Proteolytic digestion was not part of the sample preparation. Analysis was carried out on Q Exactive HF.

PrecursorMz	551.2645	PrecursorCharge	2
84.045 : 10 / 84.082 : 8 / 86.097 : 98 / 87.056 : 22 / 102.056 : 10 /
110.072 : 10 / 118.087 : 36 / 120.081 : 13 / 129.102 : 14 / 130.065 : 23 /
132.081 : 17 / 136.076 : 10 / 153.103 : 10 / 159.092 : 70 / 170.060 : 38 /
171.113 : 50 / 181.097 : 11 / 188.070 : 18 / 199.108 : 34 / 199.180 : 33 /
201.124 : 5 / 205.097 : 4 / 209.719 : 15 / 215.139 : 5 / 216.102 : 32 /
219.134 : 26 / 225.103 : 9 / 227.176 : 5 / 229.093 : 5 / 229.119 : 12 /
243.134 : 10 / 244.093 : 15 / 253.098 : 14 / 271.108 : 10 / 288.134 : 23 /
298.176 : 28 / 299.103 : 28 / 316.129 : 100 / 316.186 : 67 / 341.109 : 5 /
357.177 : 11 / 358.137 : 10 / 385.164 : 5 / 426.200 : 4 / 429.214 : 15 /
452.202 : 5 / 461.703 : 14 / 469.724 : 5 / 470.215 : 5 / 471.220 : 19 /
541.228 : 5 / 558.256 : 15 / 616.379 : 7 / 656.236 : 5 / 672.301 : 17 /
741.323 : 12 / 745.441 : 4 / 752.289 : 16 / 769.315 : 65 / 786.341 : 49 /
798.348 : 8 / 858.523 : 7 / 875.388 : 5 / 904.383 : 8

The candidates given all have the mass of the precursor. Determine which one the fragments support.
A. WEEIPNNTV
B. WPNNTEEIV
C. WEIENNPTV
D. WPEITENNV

(C)

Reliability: 99%
Interpreted peaks:
84.045 → Imm-E-H2O
86.097 → Imm-L/I
87.056 → Imm-N
102.056 → Imm-E
118.087 → y1
159.092 → Imm-W
171.113 → int. PT-CO
181.097 → int. PT-H2O
199.108 → int. PT
201.124 → y2-H2O
215.139 → int. EI-CO
219.134 → y2
229.093 → int. NN
243.134 → int. EI
244.093 → int. EN
288.134 → a2
298.176 → y3-H2O
316.129 → b2
316.186 → y3
357.177 → int. IEN
358.137 → int. ENN
429.214 → b3
471.220 → int. IENN
558.256 → b4
672.301 → b5
769.315 → b6-NH3
786.341 → b6